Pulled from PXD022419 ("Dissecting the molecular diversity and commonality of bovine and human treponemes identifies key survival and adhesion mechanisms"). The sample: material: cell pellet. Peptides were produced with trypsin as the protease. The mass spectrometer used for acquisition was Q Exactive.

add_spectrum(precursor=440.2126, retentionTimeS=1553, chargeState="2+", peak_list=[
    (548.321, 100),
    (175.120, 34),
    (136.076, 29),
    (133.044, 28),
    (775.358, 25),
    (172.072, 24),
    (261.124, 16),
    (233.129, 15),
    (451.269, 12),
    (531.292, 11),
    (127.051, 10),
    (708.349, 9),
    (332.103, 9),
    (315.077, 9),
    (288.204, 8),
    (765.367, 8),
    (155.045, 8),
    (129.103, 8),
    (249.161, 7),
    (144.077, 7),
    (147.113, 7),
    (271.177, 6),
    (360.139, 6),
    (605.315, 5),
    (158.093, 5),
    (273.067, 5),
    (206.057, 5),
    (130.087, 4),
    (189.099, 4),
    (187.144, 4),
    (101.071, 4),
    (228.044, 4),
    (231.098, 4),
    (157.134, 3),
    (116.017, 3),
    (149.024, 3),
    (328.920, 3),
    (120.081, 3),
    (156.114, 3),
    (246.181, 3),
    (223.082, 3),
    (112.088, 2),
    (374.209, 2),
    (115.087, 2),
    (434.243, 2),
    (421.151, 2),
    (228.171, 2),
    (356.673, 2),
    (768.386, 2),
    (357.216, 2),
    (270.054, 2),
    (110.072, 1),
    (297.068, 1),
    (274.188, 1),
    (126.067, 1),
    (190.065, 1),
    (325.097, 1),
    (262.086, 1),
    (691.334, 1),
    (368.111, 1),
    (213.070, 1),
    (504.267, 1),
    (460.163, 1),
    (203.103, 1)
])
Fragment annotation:
112.09,R-NH3 immonium
133.04,C(cam) immonium
136.08,Y immonium
144.08,a2
155.05,b2-NH3
158.09,y1-NH3
172.07,b2
175.12,y1
233.13,internal-PY-CO
261.12,internal-PY
271.18,y2-NH3
288.20,y2
315.08,b3-NH3
332.10,b3
374.21,internal-PYL
434.24,y3-NH3
451.27,y3
531.29,y4-NH3
548.32,y4
708.35,y5
765.37,y6
Likeliest peptide: NGC[+57.0215]PYLR - very high
Chemical formula: C37H58N12O11S; Calculated mass: 878.4069 Da; Mass error: +4.3 ppm; Share of listed intensity explained: 69%; Bond coverage: 6 of 6; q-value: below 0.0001; Protein: Acetyltransferase, GNAT family (FUT82_00165, A0A0B7GYB2); Observed mass: 878.411 Da; Stretches of unproven order: none